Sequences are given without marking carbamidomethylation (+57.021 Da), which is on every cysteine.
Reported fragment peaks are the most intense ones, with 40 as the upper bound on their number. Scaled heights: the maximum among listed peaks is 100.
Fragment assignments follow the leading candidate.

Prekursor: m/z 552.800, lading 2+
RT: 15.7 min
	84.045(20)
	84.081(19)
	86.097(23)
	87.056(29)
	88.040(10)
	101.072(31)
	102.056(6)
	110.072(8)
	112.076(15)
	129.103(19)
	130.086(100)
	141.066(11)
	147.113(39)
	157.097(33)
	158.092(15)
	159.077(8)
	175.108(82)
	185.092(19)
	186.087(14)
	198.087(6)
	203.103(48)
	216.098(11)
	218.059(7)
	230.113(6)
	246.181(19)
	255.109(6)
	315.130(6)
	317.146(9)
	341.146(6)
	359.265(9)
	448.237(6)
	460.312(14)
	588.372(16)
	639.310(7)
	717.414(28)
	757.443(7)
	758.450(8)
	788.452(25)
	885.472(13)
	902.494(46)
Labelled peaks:
  84.05 imm(E-H2O)
  84.08 imm(K-NH3)
  86.10 imm(L/I)
  87.06 imm(N)
  101.07 imm(Q)
  102.06 imm(E)
  129.10 y1-H2O
  130.09 y1-NH3
  147.11 y1
  158.09 internal NA-CO
  175.11 a2
  185.09 b2-H2O
  186.09 internal NA
  198.09 internal TN-H2O
  203.10 b2
  216.10 internal TN
  230.11 internal QT
  246.18 y2
  315.13 internal NAE
  317.15 b3
  359.27 y3
  460.31 y4
  588.37 y5
  717.41 y6
  788.45 y7
  885.47 y8-NH3
  902.49 y8
Top hit: TTNAEQTLVK
Probability correct: 0.99
Also possible: none
Mods: none
Calculated monoisotopic mass: 1103.5823 Da
Bonds covered: 8 of 9
Residues the ladder does not order: none

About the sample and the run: Proteolysis was carried out with trypsin. The data were collected using HCD fragmentation.